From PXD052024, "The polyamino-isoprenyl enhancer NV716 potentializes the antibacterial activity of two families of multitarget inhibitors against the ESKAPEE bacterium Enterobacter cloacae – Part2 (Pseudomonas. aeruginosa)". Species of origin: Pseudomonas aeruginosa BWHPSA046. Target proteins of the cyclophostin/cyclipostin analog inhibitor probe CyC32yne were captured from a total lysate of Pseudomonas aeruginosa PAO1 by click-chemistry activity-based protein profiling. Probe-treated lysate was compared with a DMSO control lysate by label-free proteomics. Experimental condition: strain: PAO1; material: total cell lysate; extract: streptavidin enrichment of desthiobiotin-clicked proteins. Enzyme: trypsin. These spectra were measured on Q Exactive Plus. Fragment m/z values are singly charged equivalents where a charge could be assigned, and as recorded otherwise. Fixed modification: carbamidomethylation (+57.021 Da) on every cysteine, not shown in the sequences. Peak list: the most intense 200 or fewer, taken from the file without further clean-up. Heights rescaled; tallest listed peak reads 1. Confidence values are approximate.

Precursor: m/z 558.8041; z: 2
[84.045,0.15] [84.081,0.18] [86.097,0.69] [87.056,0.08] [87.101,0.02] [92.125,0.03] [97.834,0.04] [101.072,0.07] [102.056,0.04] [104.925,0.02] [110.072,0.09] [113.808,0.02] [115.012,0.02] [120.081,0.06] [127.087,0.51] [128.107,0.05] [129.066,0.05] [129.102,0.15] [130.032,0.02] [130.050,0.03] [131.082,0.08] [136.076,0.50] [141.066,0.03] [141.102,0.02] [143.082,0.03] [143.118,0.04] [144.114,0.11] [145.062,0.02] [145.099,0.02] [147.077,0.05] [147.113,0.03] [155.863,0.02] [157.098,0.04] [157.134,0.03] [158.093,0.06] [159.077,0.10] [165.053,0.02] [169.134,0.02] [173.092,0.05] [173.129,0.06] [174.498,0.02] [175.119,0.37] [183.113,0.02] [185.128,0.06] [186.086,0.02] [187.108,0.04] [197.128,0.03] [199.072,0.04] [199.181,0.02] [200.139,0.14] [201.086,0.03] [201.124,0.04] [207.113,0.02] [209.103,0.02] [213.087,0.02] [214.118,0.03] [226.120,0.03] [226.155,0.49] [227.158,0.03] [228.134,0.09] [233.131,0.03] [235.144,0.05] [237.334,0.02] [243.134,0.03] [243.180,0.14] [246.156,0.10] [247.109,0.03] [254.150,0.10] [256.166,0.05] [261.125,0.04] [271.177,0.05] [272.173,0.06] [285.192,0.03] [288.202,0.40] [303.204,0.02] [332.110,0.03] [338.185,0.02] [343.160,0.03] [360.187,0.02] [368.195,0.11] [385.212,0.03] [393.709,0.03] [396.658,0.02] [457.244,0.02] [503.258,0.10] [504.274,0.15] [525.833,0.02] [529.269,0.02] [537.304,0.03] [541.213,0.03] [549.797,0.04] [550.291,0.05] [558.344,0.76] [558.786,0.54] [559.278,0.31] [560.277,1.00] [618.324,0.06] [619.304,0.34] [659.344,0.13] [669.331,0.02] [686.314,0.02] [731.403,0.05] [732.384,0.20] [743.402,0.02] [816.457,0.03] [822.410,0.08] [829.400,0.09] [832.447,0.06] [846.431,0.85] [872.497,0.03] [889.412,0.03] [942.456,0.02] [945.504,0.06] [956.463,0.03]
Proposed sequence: K(+43.01)VNIDTDLR 90%
Molecular formula: C46H81N15O17
Calculated mass: 1115.5935 Da
Precursor mass error: +0.1 ppm
Bonds covered: 7 of 8
Source protein: Fructose-bisphosphate aldolase (fba, Q9I5Y1)
Position in protein: 273-281
Protein's organism: Pseudomonas aeruginosa
Observed mass: 1115.594 Da
Residues the ladder does not order: T6-D7
Fragment assignments: 846.431 y7 | 86.097 immonium L/I | 288.202 y2 | 175.119 y1 | 619.304 y5 | 732.384 y6 | 504.274 y4 | 243.180 a2 | 200.139 internal NI-CO | 144.114 a1 | 368.195 b3-NH3 | 254.150 b2-NH3 | 228.134 internal NI | 829.400 b7 | 87.056 immonium N | 945.504 y8 | 158.093 y1-NH3 | 271.177 b2 | 550.291 precursor-NH3++ | 549.797 precursor-H2O++ | 343.160 internal NID | 385.212 b3 | 214.118 internal VN | 332.110 internal DTD | 87.101 immonium L/I isotope